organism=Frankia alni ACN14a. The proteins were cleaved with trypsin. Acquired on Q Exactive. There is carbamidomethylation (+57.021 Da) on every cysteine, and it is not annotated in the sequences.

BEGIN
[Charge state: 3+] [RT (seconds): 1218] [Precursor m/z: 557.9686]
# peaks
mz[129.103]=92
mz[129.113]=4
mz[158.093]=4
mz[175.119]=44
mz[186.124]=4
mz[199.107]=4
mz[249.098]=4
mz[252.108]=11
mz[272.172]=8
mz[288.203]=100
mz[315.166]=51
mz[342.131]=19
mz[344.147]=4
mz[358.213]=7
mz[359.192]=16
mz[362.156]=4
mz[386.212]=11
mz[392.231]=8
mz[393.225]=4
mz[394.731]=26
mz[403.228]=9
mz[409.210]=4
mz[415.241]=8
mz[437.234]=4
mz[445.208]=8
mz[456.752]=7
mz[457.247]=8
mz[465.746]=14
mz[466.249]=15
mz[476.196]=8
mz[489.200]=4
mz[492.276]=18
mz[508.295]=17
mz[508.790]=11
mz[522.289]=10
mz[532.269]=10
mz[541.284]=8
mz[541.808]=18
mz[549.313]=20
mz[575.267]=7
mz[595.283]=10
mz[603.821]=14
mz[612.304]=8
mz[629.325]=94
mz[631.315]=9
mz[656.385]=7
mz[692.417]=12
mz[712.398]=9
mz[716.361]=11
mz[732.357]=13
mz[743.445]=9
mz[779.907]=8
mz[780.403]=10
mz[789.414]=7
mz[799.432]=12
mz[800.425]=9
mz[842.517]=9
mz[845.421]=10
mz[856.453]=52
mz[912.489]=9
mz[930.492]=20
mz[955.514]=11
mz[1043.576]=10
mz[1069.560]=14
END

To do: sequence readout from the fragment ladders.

Precursor m/z 557.9686, charge 3+, neutral mass 1670.884 Da.

y series, reading in from the C-terminus, initial value water plus a proton (19.018):
y1 175.119: +156.101 = R
y2 288.203: +113.084 = L/I
y3 403.228: +115.025 = D
y4 532.269: +129.041 = E
y5 629.325: +97.056 = P
y7 799.432: +170.107 = a gap that could be A + V, or G + L/I
y8 856.453: +57.021 = G
y9 955.514: +99.061 = V
y10 1069.560: +114.046 = N
Delta (MH+ - last y): 602.33 = unidentified residues

From a start of one proton (1.007), the b ions read from the N-terminal end:
b? 930.492: +929.485 = unidentified residues
b? 1043.576: +113.084 = L/I

Between the cleavages of b 930.492 and y 799.432, by the precursor mass: 57.03 = G

These steps get as far as {602.33}NVGGLPEDLR, leaving the gaps open. Mass does not tell L from I, so L stands for either.

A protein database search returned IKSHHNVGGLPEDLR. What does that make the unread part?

IKSHH weighs 602.329, for the gap of 602.33.
The whole peptide comes to 1670.885 Da, against 1670.884 measured.

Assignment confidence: 99%
Labelled peaks: 129.113 immonium R, 158.093 y1-NH3+, 175.119 y1+, 252.108 internal-HN, 288.203 y2+, 315.166 y5++, 342.131 internal-PED, 344.147 internal-SHH-H2O, 359.192 b6++, 362.156 internal-SHH, 403.228 y3+, 437.234 b8++, 465.746 b9++, 466.249 b9++ M+1, 476.196 internal-SHHN, 522.289 b10++, 532.269 y4+, 603.821 y11++, 612.304 y5-NH3+, 629.325 y5+, 779.907 y14++, 780.403 y14++ M+1, 799.432 y7+, 856.453 y8+, 912.489 b9-H2O+, 930.492 b9+, 955.514 y9+, 1043.576 b10+, 1069.560 y10+